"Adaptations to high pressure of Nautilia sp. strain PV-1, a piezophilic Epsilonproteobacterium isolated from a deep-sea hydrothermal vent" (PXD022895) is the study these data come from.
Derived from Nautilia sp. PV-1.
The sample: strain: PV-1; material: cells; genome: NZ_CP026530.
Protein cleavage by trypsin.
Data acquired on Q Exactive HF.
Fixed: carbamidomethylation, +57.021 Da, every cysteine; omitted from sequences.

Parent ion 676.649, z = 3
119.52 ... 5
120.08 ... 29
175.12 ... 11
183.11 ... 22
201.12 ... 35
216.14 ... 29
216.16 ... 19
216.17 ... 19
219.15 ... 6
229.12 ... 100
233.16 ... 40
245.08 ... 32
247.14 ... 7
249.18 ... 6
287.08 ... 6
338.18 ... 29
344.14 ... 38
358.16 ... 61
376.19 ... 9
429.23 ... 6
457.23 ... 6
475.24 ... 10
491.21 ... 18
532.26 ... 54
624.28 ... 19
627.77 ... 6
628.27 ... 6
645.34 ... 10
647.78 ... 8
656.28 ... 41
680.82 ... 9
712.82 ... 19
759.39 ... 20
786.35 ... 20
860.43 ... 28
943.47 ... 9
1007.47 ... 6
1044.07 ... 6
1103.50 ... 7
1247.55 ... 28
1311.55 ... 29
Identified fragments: y1 +R at 175.12 | y2 +Y at 338.18 | y3 +H at 475.24 | y4 +G at 532.26 | y5 +I at 645.34 | y6 +N at 759.39 | y7 +T at 860.43 | y8 +M(+15.99) at 1007.47 | y10(2+) +SC at 627.77 | y11 +G at 1311.55 | y11(2+) at 656.28 | y12(2+) +I at 712.82 | y13(2+) +F at 786.35 | b2 +ID at 229.12 | b3 +E at 358.16 | b4 +V at 457.23 | y8-64 at 943.47 | y9-64 at 1103.50 | y11-64 at 1247.55 | y11-64(2+) at 624.28 | y12-64(2+) at 680.82 | a2 at 201.12 | a4 at 429.23 | internal VF-28 at 219.15 | internal DE at 245.08 | internal VF at 247.14 | internal DEV at 344.14 | internal EVF at 376.19 | internal DEVF at 491.21 | immonium F at 120.08 | y10(2+) 13C at 628.27
Candidates:
1) IDEVFIGSCM(+15.99)TNIGHYR [very strong]
Modified residues: oxidation on M10
Intensity explained: 82%
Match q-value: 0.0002
Residues the ladder does not order: I1-D2, S8-C9